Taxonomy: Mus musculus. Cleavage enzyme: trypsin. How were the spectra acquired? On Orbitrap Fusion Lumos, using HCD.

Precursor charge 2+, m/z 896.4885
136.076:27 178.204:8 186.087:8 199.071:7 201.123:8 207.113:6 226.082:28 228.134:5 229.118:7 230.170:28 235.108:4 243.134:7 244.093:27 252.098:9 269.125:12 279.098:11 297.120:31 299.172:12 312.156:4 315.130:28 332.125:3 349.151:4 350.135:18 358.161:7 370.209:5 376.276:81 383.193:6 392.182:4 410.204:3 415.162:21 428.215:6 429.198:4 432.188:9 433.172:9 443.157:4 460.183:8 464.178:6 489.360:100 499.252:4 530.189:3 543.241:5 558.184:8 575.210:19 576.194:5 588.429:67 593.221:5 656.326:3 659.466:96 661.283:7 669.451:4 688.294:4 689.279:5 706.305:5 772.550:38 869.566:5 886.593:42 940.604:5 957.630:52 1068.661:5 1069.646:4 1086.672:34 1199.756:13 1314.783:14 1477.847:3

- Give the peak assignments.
  y1 at 376.276; y2 at 489.360; y3 at 588.429; y4 at 659.466; y5 at 772.550; y6 at 886.593; y7 at 957.630; y8 at 1086.672; y9 at 1199.756; y10 at 1314.783; y11 at 1477.847; b2 at 244.093; b3 at 315.130; b5 at 593.221; b6 at 706.305; y6-NH3 at 869.566; y7-NH3 at 940.604; y8-H2O at 1068.661; y8-NH3 at 1069.646; b2-H2O at 226.082; b3-H2O at 297.120; b4-H2O at 460.183; b5-H2O at 575.210; b5-NH3 at 576.194; b6-H2O at 688.294; b6-NH3 at 689.279; internal NA at 186.087; internal DL-CO at 201.123; internal AY-CO at 207.113; internal NL at 228.134; internal DL at 229.118; internal AY at 235.108; internal LE at 243.134; internal YD at 279.098; internal ANL at 299.172; internal NAY at 349.151; internal AYD at 350.135; internal DLE at 358.161; internal ANLA at 370.209; internal YDL at 392.182; internal LEAN at 428.215; internal DLEA at 429.198; internal NAYD at 464.178; imm. Y at 136.076; tag ion at 230.170

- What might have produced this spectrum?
  1. ENAYDLEANLAVLK[+229.1629], 99%